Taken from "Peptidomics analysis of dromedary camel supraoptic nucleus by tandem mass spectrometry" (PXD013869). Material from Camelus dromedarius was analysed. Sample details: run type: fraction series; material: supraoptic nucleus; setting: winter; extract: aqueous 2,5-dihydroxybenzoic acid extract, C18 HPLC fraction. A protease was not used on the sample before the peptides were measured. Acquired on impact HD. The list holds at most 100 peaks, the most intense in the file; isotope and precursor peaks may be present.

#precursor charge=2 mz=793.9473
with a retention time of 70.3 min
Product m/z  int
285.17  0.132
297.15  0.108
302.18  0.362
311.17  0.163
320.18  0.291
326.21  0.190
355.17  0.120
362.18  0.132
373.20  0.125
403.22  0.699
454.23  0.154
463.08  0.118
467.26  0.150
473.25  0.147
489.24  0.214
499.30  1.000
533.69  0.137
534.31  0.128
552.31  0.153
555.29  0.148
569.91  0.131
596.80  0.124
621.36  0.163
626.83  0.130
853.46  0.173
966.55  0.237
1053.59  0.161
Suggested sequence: RQLTPEQLSTLSTL
Confidence in the match: 0.90
Competing matches: none
Modifications: none
Elemental formula: C68H119N19O24
Calculated mass: 1585.8675 Da
Precursor mass error: +7.9 ppm
Share of listed intensity explained: 52%
Backbone bonds with an ion: 6 of 13
From protein: Receptor-type tyrosine-protein phosphatase-like N (Cadr_000007384, A0A5N4E784)
Residues: 350-363
Matched peaks:
- 285.17: b2
- 302.18: y3-H2O
- 320.18: y3
- 403.22: int TLST
- 499.30: b4
- 534.31: y5
- 853.46: b7
- 966.55: b8